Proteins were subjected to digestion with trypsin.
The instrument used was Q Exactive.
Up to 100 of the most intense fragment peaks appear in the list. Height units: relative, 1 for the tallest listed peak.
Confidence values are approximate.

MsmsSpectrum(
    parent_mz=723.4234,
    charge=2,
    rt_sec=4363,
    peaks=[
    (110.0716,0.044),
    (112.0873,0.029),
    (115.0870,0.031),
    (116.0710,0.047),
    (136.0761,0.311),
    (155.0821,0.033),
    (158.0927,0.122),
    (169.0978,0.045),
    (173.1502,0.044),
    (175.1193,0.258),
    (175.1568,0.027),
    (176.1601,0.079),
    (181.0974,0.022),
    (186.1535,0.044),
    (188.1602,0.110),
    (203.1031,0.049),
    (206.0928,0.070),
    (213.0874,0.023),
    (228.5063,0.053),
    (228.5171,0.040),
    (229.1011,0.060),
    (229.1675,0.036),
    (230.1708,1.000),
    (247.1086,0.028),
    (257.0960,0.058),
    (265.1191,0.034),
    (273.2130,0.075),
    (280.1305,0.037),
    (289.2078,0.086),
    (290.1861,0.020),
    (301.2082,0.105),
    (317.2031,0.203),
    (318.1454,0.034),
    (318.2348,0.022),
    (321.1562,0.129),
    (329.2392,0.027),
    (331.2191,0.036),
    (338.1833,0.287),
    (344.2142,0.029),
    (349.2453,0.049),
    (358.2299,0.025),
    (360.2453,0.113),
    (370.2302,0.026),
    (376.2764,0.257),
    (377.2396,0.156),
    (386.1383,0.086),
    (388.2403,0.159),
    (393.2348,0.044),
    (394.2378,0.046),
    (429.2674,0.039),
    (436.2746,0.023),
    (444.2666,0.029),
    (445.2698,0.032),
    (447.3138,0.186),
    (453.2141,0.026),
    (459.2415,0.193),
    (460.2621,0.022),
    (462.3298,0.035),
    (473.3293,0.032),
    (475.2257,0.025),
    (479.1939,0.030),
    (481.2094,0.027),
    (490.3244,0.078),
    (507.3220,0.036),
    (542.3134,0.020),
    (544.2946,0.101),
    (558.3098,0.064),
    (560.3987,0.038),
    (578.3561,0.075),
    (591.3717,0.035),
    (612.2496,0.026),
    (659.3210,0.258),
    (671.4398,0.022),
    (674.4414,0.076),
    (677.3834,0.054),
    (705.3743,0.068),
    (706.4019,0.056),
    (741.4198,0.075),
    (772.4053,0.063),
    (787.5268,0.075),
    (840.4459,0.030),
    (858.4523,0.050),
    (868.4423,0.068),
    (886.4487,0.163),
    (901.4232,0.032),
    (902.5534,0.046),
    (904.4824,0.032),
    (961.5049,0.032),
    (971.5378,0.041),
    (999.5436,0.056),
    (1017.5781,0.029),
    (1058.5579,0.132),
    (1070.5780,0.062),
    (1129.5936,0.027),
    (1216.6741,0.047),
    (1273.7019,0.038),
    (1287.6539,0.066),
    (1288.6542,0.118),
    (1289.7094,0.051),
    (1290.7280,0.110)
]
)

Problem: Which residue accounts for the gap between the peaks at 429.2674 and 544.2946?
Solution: The gap is 115.0272, which matches aspartate (D), residue mass 115.0269.

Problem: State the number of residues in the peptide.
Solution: Length: 9 residues.

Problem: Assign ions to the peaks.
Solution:
230.1708  whole tag
659.3210  b4
376.2764  y1
447.3138  y2
886.4487  b6
301.2082  b1
544.2946  b3
674.4414  y4
787.5268  y5
273.2130  a1
868.4423  b6-H2O
772.4053  b5
1070.5780  b8
858.4523  a6
902.5534  y6
429.2674  b2
560.3987  y3
1017.5781  y7

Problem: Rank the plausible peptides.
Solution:
- (tmt)-AQDDINLAK(tmt) [almost certain]

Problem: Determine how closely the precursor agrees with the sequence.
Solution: Calc. m/z 723.4218, error +2.1 ppm.

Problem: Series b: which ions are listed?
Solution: b1, b2, b3, b4, b5, b6 and b8.

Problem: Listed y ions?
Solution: y1, y2, y3, y4, y5, y6 and y7.